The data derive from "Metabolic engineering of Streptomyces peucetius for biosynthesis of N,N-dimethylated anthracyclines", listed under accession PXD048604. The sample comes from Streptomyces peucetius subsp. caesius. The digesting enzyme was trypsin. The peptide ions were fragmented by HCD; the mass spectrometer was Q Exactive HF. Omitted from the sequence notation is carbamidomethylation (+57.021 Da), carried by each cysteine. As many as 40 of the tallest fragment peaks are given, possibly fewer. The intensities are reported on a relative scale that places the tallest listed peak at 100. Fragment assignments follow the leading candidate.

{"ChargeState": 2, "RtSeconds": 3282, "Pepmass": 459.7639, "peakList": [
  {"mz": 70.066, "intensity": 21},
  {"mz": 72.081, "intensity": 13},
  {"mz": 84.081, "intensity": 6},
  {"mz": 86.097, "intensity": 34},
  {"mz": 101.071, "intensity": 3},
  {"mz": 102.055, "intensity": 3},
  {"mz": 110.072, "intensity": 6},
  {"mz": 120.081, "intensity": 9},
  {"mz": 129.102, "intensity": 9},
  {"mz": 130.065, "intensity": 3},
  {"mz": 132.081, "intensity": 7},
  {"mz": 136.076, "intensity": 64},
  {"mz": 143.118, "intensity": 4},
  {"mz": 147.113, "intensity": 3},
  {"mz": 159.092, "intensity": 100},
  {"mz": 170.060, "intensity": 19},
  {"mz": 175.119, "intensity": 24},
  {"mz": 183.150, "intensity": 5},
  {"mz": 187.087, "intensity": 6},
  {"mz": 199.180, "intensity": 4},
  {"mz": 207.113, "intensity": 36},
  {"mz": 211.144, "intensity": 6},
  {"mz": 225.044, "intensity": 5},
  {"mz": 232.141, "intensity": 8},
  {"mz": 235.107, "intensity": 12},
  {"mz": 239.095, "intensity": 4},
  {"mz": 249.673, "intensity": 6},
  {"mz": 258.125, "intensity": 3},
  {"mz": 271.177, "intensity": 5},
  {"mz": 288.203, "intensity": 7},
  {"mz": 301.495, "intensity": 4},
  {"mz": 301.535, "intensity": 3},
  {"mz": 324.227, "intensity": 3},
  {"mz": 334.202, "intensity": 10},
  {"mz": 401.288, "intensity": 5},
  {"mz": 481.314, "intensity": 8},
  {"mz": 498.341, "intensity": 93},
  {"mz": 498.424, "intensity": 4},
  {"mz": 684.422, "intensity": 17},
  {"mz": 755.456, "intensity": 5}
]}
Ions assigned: 175.119 -> y1 +R; 288.203 -> y2 +L; 401.288 -> y3 +L; 498.341 -> y4 +P; 249.673 -> y4^2; 684.422 -> y5 +W; 755.456 -> y6 +A; 235.107 -> b2 +YA; 271.177 -> y2-17; 481.314 -> y4-17; 334.202 -> y5-17^2; 207.113 -> a2; 183.150 -> internal PL-28; 211.144 -> internal PL; 258.125 -> internal AW; 324.227 -> internal PLL; 70.066 -> immonium P; 86.097 -> immonium L/I; 136.076 -> immonium Y; 159.092 -> immonium W
Suggested sequence: YAWPLLR
Confidence: confident
Modifications: none
Elemental formula: C46H67N11O9
Error: +1.0 ppm
Protein match: AAA family ATPase (OGH68_26020, A0ABY6IC45)
Location: 793-799
Organism: Streptomyces peucetius
Measured neutral mass: 917.513 Da
Order not fixed by the main ion series: none